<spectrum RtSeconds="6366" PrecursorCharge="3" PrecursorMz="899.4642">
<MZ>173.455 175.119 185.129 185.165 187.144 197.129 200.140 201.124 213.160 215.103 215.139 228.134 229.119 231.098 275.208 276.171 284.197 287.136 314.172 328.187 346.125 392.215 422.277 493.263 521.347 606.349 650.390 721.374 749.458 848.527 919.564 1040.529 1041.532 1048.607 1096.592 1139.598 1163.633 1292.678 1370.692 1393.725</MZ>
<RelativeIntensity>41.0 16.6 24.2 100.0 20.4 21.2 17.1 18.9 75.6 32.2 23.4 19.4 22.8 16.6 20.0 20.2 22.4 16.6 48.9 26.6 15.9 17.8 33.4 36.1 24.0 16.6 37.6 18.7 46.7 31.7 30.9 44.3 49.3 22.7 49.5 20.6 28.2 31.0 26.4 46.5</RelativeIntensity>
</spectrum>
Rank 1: LVANTLM[Oxidation]NDTTLTEDEAVVEVFKK
Posterior probability: 0.99
Chemical formula: C117H194N28O42S
Calculated monoisotopic mass: 2695.3626 Da
Explained intensity: 61%
Protein match: DNA-directed RNA polymerase subunit beta (rpoB, Q8RHI6)
Position in protein: 302-325
Protein's organism: Fusobacterium nucleatum
Precursor neutral mass: 2695.371 Da
What each peak is:
y2 275.208
y3 422.277
y4 521.347
y5 650.390
y6 749.458
y7 848.527
y8 919.564
y9 1048.607
y10 1163.633
y11 1292.678
y12 1393.725
b2 213.160
b3 284.197
a2 185.165
internal-TL-CO 187.144
internal-TL-H2O 197.129
internal-VE-CO 201.124
internal-TL 215.139
internal-VE 229.119
internal-TE 231.098
internal-FK 276.171
internal-ANT 287.136
internal-VVE 328.187
internal-TED 346.125

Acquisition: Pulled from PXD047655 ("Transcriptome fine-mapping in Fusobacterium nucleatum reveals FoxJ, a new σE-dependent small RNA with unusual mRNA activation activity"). Species sampled: Fusobacterium nucleatum subsp. nucleatum ATCC 23726. Sample details: strain: ATCC 23726; material: cells; genome: NZ_CP028109.1. Digestion protease: trypsin. Instrument used: Orbitrap Fusion. Fragmentation used: HCD.